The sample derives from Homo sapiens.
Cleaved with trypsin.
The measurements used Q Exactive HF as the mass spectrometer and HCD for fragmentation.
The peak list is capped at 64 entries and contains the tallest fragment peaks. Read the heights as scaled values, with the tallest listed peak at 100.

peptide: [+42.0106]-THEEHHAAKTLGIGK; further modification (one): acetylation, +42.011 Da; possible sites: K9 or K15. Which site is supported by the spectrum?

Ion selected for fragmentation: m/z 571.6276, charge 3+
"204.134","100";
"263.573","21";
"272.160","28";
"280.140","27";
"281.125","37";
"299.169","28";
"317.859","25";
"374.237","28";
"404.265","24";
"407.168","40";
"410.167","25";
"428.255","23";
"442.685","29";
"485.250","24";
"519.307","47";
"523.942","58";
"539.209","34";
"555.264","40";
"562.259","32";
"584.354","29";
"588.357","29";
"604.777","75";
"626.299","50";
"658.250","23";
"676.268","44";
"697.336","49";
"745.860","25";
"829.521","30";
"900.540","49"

The site is K9, and the peptide is written [+42.0106]-THEEHHAAK[+42.0106]TLGIGK. The observation of y2 at 204.134 and y4 at 374.237 is consistent with K9 and inconsistent with K15.

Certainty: 0.98
Peak identities:
  204.134 y2
  272.160 K[+42.0106]T internal
  280.140 HAA internal
  281.125 b2
  374.237 y4
  407.168 b6++
  410.167 b3
  442.685 b7++
  519.307 y10++
  523.942 y14+++
  539.209 b4
  604.777 b10-H2O++
  658.250 b5-H2O
  676.268 b5
  829.521 y8